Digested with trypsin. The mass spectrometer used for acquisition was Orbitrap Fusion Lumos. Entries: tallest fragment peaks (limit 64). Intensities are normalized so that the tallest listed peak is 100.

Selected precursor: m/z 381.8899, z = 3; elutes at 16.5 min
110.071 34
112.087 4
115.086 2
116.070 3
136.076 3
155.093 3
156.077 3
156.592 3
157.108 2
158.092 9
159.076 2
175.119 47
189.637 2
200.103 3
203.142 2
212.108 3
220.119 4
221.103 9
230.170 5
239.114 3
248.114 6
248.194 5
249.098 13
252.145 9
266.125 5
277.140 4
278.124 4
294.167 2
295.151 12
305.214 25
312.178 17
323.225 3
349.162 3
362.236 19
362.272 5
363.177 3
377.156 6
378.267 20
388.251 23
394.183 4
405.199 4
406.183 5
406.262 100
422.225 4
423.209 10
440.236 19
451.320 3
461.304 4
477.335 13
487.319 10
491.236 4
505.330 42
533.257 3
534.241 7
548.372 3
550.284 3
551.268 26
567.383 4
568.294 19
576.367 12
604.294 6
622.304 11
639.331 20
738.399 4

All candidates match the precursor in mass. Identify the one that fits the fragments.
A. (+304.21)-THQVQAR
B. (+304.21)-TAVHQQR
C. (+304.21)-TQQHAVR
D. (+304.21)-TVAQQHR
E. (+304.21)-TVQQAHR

(+304.21)-TVAQQHR, option D. Ion types: b and y; matched: 3 for A, 5 for B, 3 for C, 10 for D and 7 for E.

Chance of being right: 99%
Marked peaks: {"immonium H": 110.071, "immonium R-17": 112.087, "y2(2+)": 156.592, "y1-18": 157.108, "y1-17": 158.092, "y1": 175.119, "int(AQ)": 200.103, "y3-17(2+)": 212.108, "int(QH)": 266.125, "y2-18": 294.167, "y2-17": 295.151, "intact tag": 305.214, "y2": 312.178, "a1": 378.267, "int(QQH)": 394.183, "b1": 406.262, "y3-18": 422.225, "y3-17": 423.209, "y3": 440.236, "a2": 477.335, "b2-18": 487.319, "b2": 505.330, "a3": 548.372, "y4-18": 550.284, "y4-17": 551.268, "y4": 568.294, "b3": 576.367, "y5-17": 622.304, "y5": 639.331, "y6": 738.399}